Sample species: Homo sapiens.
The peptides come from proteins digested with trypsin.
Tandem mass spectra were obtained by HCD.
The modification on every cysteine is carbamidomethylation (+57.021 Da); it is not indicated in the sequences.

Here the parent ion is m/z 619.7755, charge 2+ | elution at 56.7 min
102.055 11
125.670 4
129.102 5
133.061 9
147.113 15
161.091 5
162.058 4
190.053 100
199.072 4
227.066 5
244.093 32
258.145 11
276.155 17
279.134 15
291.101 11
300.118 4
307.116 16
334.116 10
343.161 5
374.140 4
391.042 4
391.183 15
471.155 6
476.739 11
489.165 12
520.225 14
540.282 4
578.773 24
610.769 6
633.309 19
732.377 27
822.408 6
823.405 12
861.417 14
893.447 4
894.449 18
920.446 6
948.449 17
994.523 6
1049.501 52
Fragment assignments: 147.113 -> y1, 276.155 -> y2, 391.183 -> y3, 520.225 -> y4, 633.309 -> y5, 732.377 -> y6, 861.417 -> y7, 948.449 -> y8, 1049.501 -> y9, 190.053 -> b1, 291.101 -> b2, 129.102 -> y1-18, 258.145 -> y2-18, 489.165 -> b4-18, 162.058 -> a1, 610.769 -> precursor-18^2, 102.055 -> E immonium
Best candidate: [Acetyl]-M[Oxidation]TSEVIEDEK
Chance of being right: 0.99
Modifications: acetylation on the N-terminus and oxidation on M1
Chemical formula: C50H83N11O23S
Precursor mass error: -1.6 ppm
Cleavages seen: 9 of 9
Source protein: N-terminal Xaa-Pro-Lys N-methyltransferase 1 (NTMT1, Q9BV86)
Taxon: Homo sapiens